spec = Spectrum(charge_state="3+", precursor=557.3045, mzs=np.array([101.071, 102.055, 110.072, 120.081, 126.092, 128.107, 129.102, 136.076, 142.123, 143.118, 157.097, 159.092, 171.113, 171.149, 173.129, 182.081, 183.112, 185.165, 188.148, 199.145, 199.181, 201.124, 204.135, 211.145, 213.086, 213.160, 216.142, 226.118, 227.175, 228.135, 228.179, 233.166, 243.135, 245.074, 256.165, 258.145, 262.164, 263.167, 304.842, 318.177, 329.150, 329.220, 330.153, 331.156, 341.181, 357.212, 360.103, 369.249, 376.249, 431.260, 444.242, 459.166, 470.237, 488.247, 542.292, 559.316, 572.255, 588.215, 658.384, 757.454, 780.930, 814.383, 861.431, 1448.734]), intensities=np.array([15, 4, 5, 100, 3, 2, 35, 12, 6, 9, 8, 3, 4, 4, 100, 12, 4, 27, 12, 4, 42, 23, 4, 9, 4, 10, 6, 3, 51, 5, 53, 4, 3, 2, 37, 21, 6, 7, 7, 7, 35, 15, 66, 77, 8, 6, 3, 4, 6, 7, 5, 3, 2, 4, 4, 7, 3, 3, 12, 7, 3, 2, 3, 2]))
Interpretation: LVDDEVEIVVQLNGK - 0.90
Chemical formula: C73H124N18O26; Precursor mass error: -1.0 ppm; Intensity explained: 15%; Species: Bacillus subtilis; Measured neutral mass: 1668.892 Da; Stretches of unproven order: L1-V2, D3-E5, V6-I8, G14-K15
Assignments: y1-H2O at 129.102, a2 at 185.165, imm Q at 101.071, y6 at 658.384, b2 at 213.160, y3 at 318.177, y5 at 559.316, y4 at 431.260, y7 at 757.454, y5-NH3 at 542.292, imm E at 102.055, y2 at 204.135, b5 at 572.255

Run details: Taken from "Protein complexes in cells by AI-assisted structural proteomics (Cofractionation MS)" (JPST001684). Source species: Bacillus subtilis subsp. subtilis str. 168. The sample: strain: 168. Digest: trypsin. Instrument = Q Exactive.